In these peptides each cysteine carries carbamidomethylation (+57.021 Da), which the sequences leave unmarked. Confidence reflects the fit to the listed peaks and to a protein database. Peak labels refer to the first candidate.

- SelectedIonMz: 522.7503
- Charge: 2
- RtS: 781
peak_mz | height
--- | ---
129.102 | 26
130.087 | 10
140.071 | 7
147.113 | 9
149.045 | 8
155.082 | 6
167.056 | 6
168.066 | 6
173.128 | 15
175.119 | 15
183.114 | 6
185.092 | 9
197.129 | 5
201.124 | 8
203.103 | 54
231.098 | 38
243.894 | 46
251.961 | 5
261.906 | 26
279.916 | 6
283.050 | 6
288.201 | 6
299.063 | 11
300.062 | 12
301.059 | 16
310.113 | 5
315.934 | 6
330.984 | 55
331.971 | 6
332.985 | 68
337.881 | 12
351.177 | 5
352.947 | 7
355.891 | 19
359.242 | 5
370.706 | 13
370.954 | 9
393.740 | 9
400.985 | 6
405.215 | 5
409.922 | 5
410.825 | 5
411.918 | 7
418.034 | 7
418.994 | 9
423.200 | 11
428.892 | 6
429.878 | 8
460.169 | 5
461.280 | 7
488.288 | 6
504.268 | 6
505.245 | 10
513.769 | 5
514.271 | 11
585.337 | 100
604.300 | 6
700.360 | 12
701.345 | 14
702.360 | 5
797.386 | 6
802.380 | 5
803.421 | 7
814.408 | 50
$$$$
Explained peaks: 175.119 y1 +R; 288.201 y2 +I; 359.242 y3 +A; 488.288 y4 +E; 585.337 y5 +P; 700.360 y6 +D; 814.408 y7 +N; 231.098 b2 +TE; 460.169 b4 +ND; 797.386 y7-NH3; 203.103 a2
Proposed peptides:
- TENDPEAIR, very high, 99%
Chemical formula: C42H69N13O18
Theoretical neutral mass: 1043.4884 Da
Share of listed intensity explained: 33%
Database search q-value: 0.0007
Precursor neutral mass: 1043.486 Da
Stretches of unproven order: T1-E2

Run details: Digestion of the proteins employed trypsin. Run on LTQ Orbitrap Elite, fragmented with HCD.